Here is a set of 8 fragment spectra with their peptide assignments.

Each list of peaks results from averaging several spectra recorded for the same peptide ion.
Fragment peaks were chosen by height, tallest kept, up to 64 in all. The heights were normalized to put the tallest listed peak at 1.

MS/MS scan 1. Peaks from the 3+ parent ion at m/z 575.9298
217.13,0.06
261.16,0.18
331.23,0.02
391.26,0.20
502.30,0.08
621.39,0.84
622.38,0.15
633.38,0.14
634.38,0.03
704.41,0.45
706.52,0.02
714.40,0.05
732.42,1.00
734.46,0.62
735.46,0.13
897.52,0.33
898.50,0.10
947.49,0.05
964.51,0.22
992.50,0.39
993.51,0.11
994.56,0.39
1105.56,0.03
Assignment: RDEEMAPYITESER
Posterior probability: 0.90
Other contenders: none
Cleavages seen: 5 of 13
Identified fragments:
217.13,0.06 none
261.16,0.18 none
331.23,0.02 none
391.26,0.20 y3
502.30,0.08 none
621.39,0.84 y5
622.38,0.15 y5+i
633.38,0.14 a5
634.38,0.03 none
704.41,0.45 a6
706.52,0.02 none
714.40,0.05 b6-H2O
732.42,1.00 b6
734.46,0.62 y6
735.46,0.13 y6+i
897.52,0.33 y7
898.50,0.10 y7+i
947.49,0.05 none
964.51,0.22 a8
992.50,0.39 b8
993.51,0.11 b8+i
994.56,0.39 y8
1105.56,0.03 b9

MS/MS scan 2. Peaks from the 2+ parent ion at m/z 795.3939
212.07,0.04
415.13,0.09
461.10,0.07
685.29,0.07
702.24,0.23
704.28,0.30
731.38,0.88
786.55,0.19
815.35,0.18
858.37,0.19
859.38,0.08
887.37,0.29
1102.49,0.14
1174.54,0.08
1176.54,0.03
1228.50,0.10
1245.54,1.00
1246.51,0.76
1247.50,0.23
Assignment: REEASELAPFDPTK
Posterior probability: 0.90
Other contenders: none
Cleavages seen: 5 of 13
Identified fragments:
212.07,0.04 none
415.13,0.09 b3
461.10,0.07 none
685.29,0.07 b6-NH3
702.24,0.23 b6
704.28,0.30 y6
731.38,0.88 none
786.55,0.19 parent-H2O^2
815.35,0.18 b7
858.37,0.19 a8
859.38,0.08 none
887.37,0.29 none
1102.49,0.14 a10
1174.54,0.08 none
1176.54,0.03 none
1228.50,0.10 b11-NH3
1245.54,1.00 b11
1246.51,0.76 b11+i
1247.50,0.23 none

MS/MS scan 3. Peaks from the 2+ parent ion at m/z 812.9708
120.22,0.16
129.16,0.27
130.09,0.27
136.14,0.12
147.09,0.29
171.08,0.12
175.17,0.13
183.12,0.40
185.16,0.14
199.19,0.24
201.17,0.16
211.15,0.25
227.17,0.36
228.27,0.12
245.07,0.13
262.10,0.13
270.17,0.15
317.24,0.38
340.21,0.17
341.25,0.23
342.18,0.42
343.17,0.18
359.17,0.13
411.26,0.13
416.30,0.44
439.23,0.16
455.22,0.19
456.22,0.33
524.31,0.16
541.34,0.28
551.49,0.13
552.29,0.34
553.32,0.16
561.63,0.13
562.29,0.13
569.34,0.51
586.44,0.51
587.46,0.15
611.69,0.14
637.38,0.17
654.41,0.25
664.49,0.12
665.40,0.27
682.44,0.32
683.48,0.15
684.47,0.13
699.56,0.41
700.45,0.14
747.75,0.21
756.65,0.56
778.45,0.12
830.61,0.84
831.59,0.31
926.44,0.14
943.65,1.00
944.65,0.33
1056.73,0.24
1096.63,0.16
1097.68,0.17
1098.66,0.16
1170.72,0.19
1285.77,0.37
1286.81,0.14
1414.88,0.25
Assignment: LPEDNLIMLGIVGIK
Posterior probability: 0.99
Other contenders: none
Cleavages seen: 13 of 14
Identified fragments:
120.22,0.16 none
129.16,0.27 y1-H2O
130.09,0.27 none
136.14,0.12 none
147.09,0.29 y1
171.08,0.12 none
175.17,0.13 none
183.12,0.40 a2
185.16,0.14 none
199.19,0.24 none
201.17,0.16 none
211.15,0.25 b2
227.17,0.36 none
228.27,0.12 none
245.07,0.13 none
262.10,0.13 none
270.17,0.15 none
317.24,0.38 y3
340.21,0.17 b3
341.25,0.23 none
342.18,0.42 none
343.17,0.18 none
359.17,0.13 none
411.26,0.13 none
416.30,0.44 y4
439.23,0.16 none
455.22,0.19 b4
456.22,0.33 none
524.31,0.16 none
541.34,0.28 a5
551.49,0.13 none
552.29,0.34 b5-NH3
553.32,0.16 b5-NH3+i
561.63,0.13 none
562.29,0.13 none
569.34,0.51 b5
586.44,0.51 y6
587.46,0.15 y6+i
611.69,0.14 none
637.38,0.17 none
654.41,0.25 a6
664.49,0.12 b6-H2O
665.40,0.27 b6-NH3
682.44,0.32 b6
683.48,0.15 b6+i
684.47,0.13 none
699.56,0.41 y7
700.45,0.14 y7+i
747.75,0.21 none
756.65,0.56 y14^2
778.45,0.12 b7-NH3
830.61,0.84 y8
831.59,0.31 y8+i
926.44,0.14 b8
943.65,1.00 y9
944.65,0.33 y9+i
1056.73,0.24 y10
1096.63,0.16 b10
1097.68,0.17 none
1098.66,0.16 none
1170.72,0.19 y11
1285.77,0.37 y12
1286.81,0.14 y12+i
1414.88,0.25 y13

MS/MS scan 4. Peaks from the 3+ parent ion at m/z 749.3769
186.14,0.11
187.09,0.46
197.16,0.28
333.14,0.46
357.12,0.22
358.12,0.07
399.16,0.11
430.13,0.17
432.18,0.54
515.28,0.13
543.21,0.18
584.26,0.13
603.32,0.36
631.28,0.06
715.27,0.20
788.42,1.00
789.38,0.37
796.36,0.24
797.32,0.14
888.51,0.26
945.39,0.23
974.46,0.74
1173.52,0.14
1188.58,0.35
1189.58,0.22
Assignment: LTEAGADGVMIDVWWGLVEGK
Posterior probability: 0.90
Other contenders: none
Cleavages seen: 9 of 20; Taxon: Zea mays
Identified fragments:
186.14,0.11 y2-H2O
187.09,0.46 a2
197.16,0.28 b2-H2O
333.14,0.46 y3
357.12,0.22 none
358.12,0.07 none
399.16,0.11 none
430.13,0.17 none
432.18,0.54 y4
515.28,0.13 a6
543.21,0.18 b6
584.26,0.13 y6-H2O
603.32,0.36 none
631.28,0.06 none
715.27,0.20 b8
788.42,1.00 y7
789.38,0.37 y7+i
796.36,0.24 b9-H2O
797.32,0.14 b9-H2O+i
888.51,0.26 none
945.39,0.23 b10
974.46,0.74 y8
1173.52,0.14 b12
1188.58,0.35 y10
1189.58,0.22 y10+i

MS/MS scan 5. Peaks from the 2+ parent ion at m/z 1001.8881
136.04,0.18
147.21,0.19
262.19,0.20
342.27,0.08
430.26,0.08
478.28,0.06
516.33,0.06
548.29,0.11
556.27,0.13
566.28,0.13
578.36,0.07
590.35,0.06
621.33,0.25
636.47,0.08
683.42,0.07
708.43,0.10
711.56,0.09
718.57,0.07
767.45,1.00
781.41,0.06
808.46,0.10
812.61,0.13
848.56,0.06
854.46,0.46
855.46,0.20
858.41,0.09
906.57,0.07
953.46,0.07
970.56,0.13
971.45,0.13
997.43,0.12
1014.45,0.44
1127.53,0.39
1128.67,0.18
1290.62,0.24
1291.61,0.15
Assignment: MGFDDM[+15.9949]YLC[+57.0215]SPGGMYDK
Posterior probability: 0.90
Other contenders: M[+15.9949]GFDDMYLC[+57.0215]SPGGMYDK, 0.10
Too few site-determining ions to place the modification firmly.
Cleavages seen: 9 of 16
Identified fragments for the first candidate:
136.04,0.18 immonium Y
147.21,0.19 y1
262.19,0.20 y2
342.27,0.08 none
430.26,0.08 none
478.28,0.06 none
516.33,0.06 none
548.29,0.11 b5-H2O
556.27,0.13 y4
566.28,0.13 b5
578.36,0.07 none
590.35,0.06 none
621.33,0.25 none
636.47,0.08 none
683.42,0.07 none
708.43,0.10 none
711.56,0.09 none
718.57,0.07 none
767.45,1.00 y7
781.41,0.06 none
808.46,0.10 none
812.61,0.13 none
848.56,0.06 a7
854.46,0.46 y8
855.46,0.20 y8+i
858.41,0.09 b7-H2O
906.57,0.07 none
953.46,0.07 none
970.56,0.13 none
971.45,0.13 none
997.43,0.12 y9-NH3
1014.45,0.44 y9
1127.53,0.39 y10
1128.67,0.18 y10+i
1290.62,0.24 y11
1291.61,0.15 y11+i

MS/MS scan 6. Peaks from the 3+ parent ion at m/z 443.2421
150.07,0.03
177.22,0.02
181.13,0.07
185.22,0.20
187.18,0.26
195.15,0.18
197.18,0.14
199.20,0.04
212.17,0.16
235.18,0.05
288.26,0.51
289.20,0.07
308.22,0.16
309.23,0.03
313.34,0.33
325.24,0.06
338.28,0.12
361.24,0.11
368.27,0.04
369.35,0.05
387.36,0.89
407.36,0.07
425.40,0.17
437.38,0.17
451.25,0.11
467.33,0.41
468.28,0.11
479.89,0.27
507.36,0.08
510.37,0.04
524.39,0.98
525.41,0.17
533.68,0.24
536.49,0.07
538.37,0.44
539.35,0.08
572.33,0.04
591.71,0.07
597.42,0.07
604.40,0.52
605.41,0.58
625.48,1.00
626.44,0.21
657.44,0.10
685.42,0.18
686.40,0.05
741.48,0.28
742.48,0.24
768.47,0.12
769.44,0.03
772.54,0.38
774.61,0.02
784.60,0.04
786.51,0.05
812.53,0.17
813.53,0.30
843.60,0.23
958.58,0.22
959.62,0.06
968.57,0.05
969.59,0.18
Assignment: QQLDAFTHVLR
Posterior probability: 0.99
Other contenders: none
Cleavages seen: 8 of 10
Identified fragments:
150.07,0.03 none
177.22,0.02 none
181.13,0.07 none
185.22,0.20 none
187.18,0.26 none
195.15,0.18 none
197.18,0.14 none
199.20,0.04 none
212.17,0.16 none
235.18,0.05 none
288.26,0.51 y2
289.20,0.07 none
308.22,0.16 none
309.23,0.03 none
313.34,0.33 y5^2
325.24,0.06 none
338.28,0.12 none
361.24,0.11 none
368.27,0.04 none
369.35,0.05 y3-H2O
387.36,0.89 y3
407.36,0.07 none
425.40,0.17 none
437.38,0.17 parent-H2O^3
451.25,0.11 none
467.33,0.41 b4-H2O
468.28,0.11 none
479.89,0.27 y8^2
507.36,0.08 y4-NH3
510.37,0.04 none
524.39,0.98 y4
525.41,0.17 y4+i
533.68,0.24 none
536.49,0.07 y9^2
538.37,0.44 b5-H2O
539.35,0.08 b5-H2O+i
572.33,0.04 none
591.71,0.07 none
597.42,0.07 none
604.40,0.52 none
605.41,0.58 none
625.48,1.00 y5
626.44,0.21 y5+i
657.44,0.10 none
685.42,0.18 b6-H2O
686.40,0.05 none
741.48,0.28 none
742.48,0.24 none
768.47,0.12 none
769.44,0.03 none
772.54,0.38 y6
774.61,0.02 none
784.60,0.04 none
786.51,0.05 b7-H2O
812.53,0.17 none
813.53,0.30 none
843.60,0.23 y7
958.58,0.22 y8
959.62,0.06 y8+i
968.57,0.05 none
969.59,0.18 none

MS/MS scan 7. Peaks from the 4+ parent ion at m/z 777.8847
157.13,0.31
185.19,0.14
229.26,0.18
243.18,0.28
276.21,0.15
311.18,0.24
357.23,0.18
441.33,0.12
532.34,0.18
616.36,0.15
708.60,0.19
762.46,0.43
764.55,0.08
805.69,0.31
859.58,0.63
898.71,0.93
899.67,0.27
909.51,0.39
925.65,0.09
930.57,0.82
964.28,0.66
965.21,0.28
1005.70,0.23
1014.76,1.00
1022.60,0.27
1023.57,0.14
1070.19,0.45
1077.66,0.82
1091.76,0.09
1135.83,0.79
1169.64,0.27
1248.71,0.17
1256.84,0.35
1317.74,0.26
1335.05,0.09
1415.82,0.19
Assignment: LGQAAGVELLETMGEGHVFFLFKPDC[+57.0215]DK
Posterior probability: 0.90
Other contenders: none
Cleavages seen: 12 of 27
Identified fragments:
157.13,0.31 none
185.19,0.14 none
229.26,0.18 none
243.18,0.28 none
276.21,0.15 none
311.18,0.24 none
357.23,0.18 none
441.33,0.12 b5
532.34,0.18 none
616.36,0.15 y5-H2O
708.60,0.19 y11^2
762.46,0.43 y6
764.55,0.08 none
805.69,0.31 y13^2
859.58,0.63 none
898.71,0.93 y15^2
899.67,0.27 none
909.51,0.39 y7
925.65,0.09 none
930.57,0.82 none
964.28,0.66 y16^2
965.21,0.28 none
1005.70,0.23 y17-H2O^2 or y8-NH3
1014.76,1.00 y17^2
1022.60,0.27 y8
1023.57,0.14 y8+i
1070.19,0.45 y18-H2O^2
1077.66,0.82 none
1091.76,0.09 b21-H2O^2
1135.83,0.79 y19^2
1169.64,0.27 y9
1248.71,0.17 none
1256.84,0.35 y21^2
1317.74,0.26 none
1335.05,0.09 y23^2
1415.82,0.19 y11

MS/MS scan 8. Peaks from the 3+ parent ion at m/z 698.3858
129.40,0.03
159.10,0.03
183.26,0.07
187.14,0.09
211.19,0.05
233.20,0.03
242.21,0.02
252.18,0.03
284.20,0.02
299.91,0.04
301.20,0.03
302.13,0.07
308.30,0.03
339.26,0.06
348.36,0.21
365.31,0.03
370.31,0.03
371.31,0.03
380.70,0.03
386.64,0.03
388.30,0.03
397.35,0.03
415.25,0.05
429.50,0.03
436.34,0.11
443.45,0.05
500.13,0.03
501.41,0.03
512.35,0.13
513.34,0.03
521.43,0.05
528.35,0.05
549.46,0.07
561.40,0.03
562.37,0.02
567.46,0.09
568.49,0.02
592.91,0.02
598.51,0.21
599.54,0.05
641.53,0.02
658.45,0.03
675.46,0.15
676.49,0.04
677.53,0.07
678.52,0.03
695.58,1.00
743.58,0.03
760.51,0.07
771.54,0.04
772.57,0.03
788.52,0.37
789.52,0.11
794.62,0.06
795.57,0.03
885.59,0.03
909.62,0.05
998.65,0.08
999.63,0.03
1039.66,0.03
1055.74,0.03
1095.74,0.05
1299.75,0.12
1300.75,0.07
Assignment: LFYHNLPLGEDVPPLQLK
Posterior probability: 0.99
Other contenders: none
Cleavages seen: 12 of 17
Identified fragments:
129.40,0.03 none
159.10,0.03 none
183.26,0.07 none
187.14,0.09 none
211.19,0.05 none
233.20,0.03 a2
242.21,0.02 none
252.18,0.03 none
284.20,0.02 none
299.91,0.04 y5^2
301.20,0.03 none
302.13,0.07 none
308.30,0.03 none
339.26,0.06 none
348.36,0.21 y6^2
365.31,0.03 none
370.31,0.03 y3-H2O
371.31,0.03 y3-NH3
380.70,0.03 none
386.64,0.03 none
388.30,0.03 y3
397.35,0.03 none
415.25,0.05 none
429.50,0.03 none
436.34,0.11 none
443.45,0.05 b7^2
500.13,0.03 none
501.41,0.03 y4
512.35,0.13 none
513.34,0.03 none
521.43,0.05 none
528.35,0.05 b9^2
549.46,0.07 none
561.40,0.03 b4
562.37,0.02 none
567.46,0.09 none
568.49,0.02 none
592.91,0.02 b10^2
598.51,0.21 y5
599.54,0.05 y5+i
641.53,0.02 none
658.45,0.03 b5-NH3
675.46,0.15 b5
676.49,0.04 b5+i
677.53,0.07 y6-H2O
678.52,0.03 none
695.58,1.00 y6
743.58,0.03 none
760.51,0.07 a6
771.54,0.04 b6-NH3
772.57,0.03 none
788.52,0.37 b6
789.52,0.11 b6+i
794.62,0.06 y7
795.57,0.03 y7+i
885.59,0.03 b7
909.62,0.05 y8
998.65,0.08 b8
999.63,0.03 b8+i
1039.66,0.03 none
1055.74,0.03 b9
1095.74,0.05 y10
1299.75,0.12 b11
1300.75,0.07 b11+i

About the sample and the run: Sample: Zea mays. Method used for fragmentation: HCD. Fragment tolerance: 0.5 m/z.